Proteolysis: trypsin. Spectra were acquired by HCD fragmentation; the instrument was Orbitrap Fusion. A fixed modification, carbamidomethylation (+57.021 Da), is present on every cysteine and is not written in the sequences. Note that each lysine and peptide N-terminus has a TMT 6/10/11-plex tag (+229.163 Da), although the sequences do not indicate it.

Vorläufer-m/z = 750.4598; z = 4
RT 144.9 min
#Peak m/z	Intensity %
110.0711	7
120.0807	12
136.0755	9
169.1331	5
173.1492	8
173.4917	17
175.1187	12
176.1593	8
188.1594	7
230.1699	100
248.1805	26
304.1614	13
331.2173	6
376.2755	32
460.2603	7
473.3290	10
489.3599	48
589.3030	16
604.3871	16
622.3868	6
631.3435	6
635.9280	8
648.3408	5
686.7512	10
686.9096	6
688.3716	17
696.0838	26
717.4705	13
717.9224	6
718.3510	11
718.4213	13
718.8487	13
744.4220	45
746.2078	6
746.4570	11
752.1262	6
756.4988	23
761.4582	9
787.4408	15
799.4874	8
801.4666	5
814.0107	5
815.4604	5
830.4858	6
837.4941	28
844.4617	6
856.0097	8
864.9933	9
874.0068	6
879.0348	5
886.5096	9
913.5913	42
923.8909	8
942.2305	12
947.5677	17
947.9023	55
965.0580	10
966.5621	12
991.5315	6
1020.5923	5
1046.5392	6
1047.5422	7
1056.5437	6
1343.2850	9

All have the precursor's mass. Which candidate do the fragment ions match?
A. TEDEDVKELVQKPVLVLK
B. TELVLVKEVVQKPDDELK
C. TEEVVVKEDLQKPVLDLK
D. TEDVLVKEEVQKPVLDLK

It is C, TEEVVVKEDLQKPVLDLK. Ion matches (b and y): 5 for A, 5 for B, 21 for C and 17 for D.

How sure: 0.99
Labelled peaks:
  230.1699 tag ion
  331.2173 b1
  376.2755 y1
  460.2603 b2
  489.3599 y2
  589.3030 b3
  604.3871 y3
  622.3868 b7++
  635.9280 y7++
  686.9096 b8++
  688.3716 b4
  696.0838 b12+++
  717.4705 y4
  744.4220 b9++
  746.2078 precursor-NH3++++
  746.4570 precursor-NH3++++ iso1
  756.4988 y9++
  761.4582 b14+++
  787.4408 b5
  814.0107 y10++
  837.4941 b16+++
  864.9933 b11++
  886.5096 b6
  913.5913 y6